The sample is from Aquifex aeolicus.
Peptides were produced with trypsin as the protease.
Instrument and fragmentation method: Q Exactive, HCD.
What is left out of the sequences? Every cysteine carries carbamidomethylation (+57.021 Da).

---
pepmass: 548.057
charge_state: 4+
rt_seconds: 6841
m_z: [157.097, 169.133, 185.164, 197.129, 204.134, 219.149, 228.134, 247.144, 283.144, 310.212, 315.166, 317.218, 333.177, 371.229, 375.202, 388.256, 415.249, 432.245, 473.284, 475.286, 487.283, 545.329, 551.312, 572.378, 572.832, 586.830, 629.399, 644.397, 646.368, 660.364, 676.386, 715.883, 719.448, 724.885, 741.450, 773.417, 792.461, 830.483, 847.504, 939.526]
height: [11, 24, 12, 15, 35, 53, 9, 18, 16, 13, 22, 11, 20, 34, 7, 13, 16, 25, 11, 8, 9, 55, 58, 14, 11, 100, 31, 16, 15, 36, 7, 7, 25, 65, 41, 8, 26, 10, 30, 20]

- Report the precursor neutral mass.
  2188.199 Da. Working: subtract the proton mass 1.00728 from the m/z, then multiply by 4.

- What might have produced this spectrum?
  1) APTLHRPSIQAFEPVLVEGK (confidence 0.99)

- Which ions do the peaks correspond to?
  - 169.133: PV-CO internal
- 197.129: PV internal
- 204.134: y2
- 310.212: PVL internal
- 315.166: y3-H2O
- 333.177: y3
- 371.229: y7++
- 432.245: y4
- 487.283: b9++
- 545.329: y5
- 551.312: b10++
- 586.830: b11++
- 644.397: y6
- 660.364: b12++
- 676.386: b6
- 715.883: b13-H2O++
- 724.885: b13++
- 741.450: y7
- 773.417: b14++
Probably mixed in: FVQFAIAAVK [z=2] - b2 247.144, y3 317.218, b3 375.202, y4 388.256, y6 572.378, y7 719.448, y8 847.504